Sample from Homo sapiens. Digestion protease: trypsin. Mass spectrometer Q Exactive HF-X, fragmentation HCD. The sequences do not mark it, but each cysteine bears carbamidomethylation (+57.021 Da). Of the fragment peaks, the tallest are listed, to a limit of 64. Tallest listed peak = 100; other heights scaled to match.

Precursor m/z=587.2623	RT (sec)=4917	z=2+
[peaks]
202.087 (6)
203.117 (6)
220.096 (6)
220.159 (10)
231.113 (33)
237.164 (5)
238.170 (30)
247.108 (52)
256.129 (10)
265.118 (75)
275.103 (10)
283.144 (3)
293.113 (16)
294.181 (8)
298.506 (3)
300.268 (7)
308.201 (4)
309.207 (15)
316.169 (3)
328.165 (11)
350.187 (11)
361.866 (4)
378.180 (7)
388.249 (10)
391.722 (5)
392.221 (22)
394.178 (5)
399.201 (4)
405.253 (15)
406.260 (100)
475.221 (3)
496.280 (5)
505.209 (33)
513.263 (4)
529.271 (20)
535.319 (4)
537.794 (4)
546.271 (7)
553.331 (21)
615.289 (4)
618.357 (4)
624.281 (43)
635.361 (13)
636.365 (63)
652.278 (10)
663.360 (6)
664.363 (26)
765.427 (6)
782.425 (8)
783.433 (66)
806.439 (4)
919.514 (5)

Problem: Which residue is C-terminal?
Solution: Lysine, K.

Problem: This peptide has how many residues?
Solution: Peptide length = 9 residues.

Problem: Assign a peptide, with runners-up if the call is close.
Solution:
* EYFT[Phospho]FPASK[Label:2H(4)]: 99%

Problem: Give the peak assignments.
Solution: 238.170 y(2) +SK[Label:2H(4)], 309.207 y(3) +A, 406.260 y(4) +P, 553.331 y(5) +F, 293.113 b(2) +EY, 220.159 y(2)-H2O, 388.249 y(4)-H2O, 535.319 y(5)-H2O, 636.365 y(6)-H3PO4, 783.433 y(7)-H3PO4, 392.221 y(7)-H3PO4 2+, 275.103 b(2)-H2O, 265.118 a(2), 256.129 int PAS

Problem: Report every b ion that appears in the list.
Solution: b2.

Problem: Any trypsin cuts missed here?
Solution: No site was missed.

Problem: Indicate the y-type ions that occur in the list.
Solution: y2, y3, y4 and y5.

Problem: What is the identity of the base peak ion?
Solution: That's y(4) at m/z 406.260, in other words the last 4 residues (PASK), charge 1+.